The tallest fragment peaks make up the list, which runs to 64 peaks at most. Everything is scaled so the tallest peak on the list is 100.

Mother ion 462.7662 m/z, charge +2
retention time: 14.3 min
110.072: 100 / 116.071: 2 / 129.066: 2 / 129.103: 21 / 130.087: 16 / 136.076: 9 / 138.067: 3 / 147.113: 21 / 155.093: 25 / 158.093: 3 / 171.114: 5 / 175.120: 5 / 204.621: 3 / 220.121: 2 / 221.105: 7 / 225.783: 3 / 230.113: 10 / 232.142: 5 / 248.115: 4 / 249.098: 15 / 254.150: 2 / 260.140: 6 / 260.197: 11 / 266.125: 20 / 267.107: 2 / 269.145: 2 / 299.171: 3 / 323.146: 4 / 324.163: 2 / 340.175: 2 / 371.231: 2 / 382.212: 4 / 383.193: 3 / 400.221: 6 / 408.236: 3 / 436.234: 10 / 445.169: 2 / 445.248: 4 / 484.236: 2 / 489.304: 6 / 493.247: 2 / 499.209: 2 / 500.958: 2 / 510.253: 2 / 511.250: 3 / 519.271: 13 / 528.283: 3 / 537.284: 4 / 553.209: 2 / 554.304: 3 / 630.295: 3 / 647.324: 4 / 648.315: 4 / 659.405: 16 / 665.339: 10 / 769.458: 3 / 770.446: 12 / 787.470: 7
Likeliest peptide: HQGITQLK (confidence 0.99)
Modified residues: none
Chemical formula: C40H69N13O12
Calculated monoisotopic mass: 923.5189 Da
Error: -1.1 ppm
Intensity explained: 75%
Backbone bonds with an ion: 7 of 7
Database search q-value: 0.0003
Neutral mass: 923.518 Da
What each peak is: 110.072: Imm-H, 129.103: y1-H2O, 130.087: y1-NH3, 147.113: y1, 171.114: internal GI, 230.113: internal TQ, 248.115: b2-H2O, 249.098: b2-NH3, 260.140: b5-H2O 2+, 260.197: y2, 266.125: b2, 269.145: b5 2+, 299.171: internal QGI, 323.146: b3, 324.163: b6-H2O 2+, 371.231: y3-NH3, 400.221: internal QGIT, 408.236: a4, 436.234: b4, 489.304: y4, 519.271: b5-H2O, 537.284: b5, 647.324: b6-H2O, 648.315: b6-NH3, 659.405: y6, 665.339: b6, 769.458: y7-H2O, 770.446: y7-NH3, 787.470: y7

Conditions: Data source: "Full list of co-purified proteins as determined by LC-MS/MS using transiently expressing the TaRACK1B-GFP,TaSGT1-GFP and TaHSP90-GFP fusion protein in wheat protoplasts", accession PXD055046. The sample was taken from Triticum aestivum. Experimental condition: material: protoplasts; genotype: transient expression of TaSGT1-GFP; treatment: bait TaSGT1-GFP; time: 16 h after transfection; extract: immunoprecipitation eluate. For digestion, trypsin was used. Ion dissociation was performed by HCD.